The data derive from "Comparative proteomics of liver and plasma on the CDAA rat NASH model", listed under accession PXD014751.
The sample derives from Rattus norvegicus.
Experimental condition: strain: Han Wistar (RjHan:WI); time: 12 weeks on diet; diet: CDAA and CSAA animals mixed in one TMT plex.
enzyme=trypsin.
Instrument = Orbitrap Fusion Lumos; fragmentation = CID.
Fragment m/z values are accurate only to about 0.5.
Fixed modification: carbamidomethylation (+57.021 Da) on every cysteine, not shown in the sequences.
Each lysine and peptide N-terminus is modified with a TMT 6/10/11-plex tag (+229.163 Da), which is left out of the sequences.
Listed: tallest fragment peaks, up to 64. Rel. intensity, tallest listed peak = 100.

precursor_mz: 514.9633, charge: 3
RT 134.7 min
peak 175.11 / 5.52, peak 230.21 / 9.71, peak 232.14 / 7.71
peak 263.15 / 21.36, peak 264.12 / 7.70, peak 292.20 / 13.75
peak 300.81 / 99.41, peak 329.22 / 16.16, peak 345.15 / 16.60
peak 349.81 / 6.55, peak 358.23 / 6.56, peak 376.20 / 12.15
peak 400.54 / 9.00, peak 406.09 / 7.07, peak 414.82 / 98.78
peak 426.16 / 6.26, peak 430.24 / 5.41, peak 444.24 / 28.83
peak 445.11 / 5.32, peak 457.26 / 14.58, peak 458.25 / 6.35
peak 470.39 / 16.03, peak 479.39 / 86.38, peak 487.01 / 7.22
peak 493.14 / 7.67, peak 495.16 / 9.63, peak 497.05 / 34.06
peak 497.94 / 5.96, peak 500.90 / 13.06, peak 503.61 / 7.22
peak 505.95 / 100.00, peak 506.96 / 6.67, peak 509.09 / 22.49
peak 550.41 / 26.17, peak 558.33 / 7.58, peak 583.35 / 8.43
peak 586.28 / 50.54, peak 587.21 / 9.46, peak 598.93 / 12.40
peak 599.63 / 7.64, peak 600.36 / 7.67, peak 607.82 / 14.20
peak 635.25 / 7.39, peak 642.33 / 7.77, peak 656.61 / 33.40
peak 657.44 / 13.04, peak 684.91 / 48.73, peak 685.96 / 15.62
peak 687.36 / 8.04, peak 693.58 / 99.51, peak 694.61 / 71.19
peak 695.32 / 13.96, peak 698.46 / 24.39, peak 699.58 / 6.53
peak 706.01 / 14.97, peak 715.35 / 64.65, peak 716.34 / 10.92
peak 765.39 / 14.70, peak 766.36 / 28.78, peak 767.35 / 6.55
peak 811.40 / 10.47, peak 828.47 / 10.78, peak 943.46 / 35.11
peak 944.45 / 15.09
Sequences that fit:
#1 VQEEIDRVIGR, probability 99%
Calculated monoisotopic mass: 1541.8728 Da
Cleavages seen: 8 of 10
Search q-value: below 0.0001
Order taken from the database: E4-D6
Labelled peaks:
peak 175.11 / 5.52 (y1), peak 230.21 / 9.71 (?), peak 232.14 / 7.71 (y2)
peak 263.15 / 21.36 (?), peak 264.12 / 7.70 (?), peak 292.20 / 13.75 (?)
peak 300.81 / 99.41 (y5^2), peak 329.22 / 16.16 (b1), peak 345.15 / 16.60 (y3)
peak 349.81 / 6.55 (?), peak 358.23 / 6.56 (?), peak 376.20 / 12.15 (?)
peak 400.54 / 9.00 (?), peak 406.09 / 7.07 (?), peak 414.82 / 98.78 (y7^2 or b5^2)
peak 426.16 / 6.26 (y4-18), peak 430.24 / 5.41 (?), peak 444.24 / 28.83 (y4)
peak 445.11 / 5.32 (y4 iso1), peak 457.26 / 14.58 (b2), peak 458.25 / 6.35 (?)
peak 470.39 / 16.03 (y8-18^2), peak 479.39 / 86.38 (y8^2), peak 487.01 / 7.22 (?)
peak 493.14 / 7.67 (?), peak 495.16 / 9.63 (?), peak 497.05 / 34.06 (?)
peak 497.94 / 5.96 (?), peak 500.90 / 13.06 (?), peak 503.61 / 7.22 (?)
peak 505.95 / 100.00 (?), peak 506.96 / 6.67 (?), peak 509.09 / 22.49 (prec-18^3)
peak 550.41 / 26.17 (b7^2), peak 558.33 / 7.58 (a3), peak 583.35 / 8.43 (y5-17)
peak 586.28 / 50.54 (b3), peak 587.21 / 9.46 (b3 iso1), peak 598.93 / 12.40 (y10-18^2)
peak 599.63 / 7.64 (?), peak 600.36 / 7.67 (y5), peak 607.82 / 14.20 (y10^2)
peak 635.25 / 7.39 (?), peak 642.33 / 7.77 (?), peak 656.61 / 33.40 (b9^2)
peak 657.44 / 13.04 (?), peak 684.91 / 48.73 (b10^2), peak 685.96 / 15.62 (?)
peak 687.36 / 8.04 (a4), peak 693.58 / 99.51 (?), peak 694.61 / 71.19 (?)
peak 695.32 / 13.96 (?), peak 698.46 / 24.39 (?), peak 699.58 / 6.53 (?)
peak 706.01 / 14.97 (?), peak 715.35 / 64.65 (y6 or b4), peak 716.34 / 10.92 (?)
peak 765.39 / 14.70 (?), peak 766.36 / 28.78 (?), peak 767.35 / 6.55 (?)
peak 811.40 / 10.47 (y7-17 or b5-17), peak 828.47 / 10.78 (y7 or b5), peak 943.46 / 35.11 (b6)
peak 944.45 / 15.09 (b6 iso1)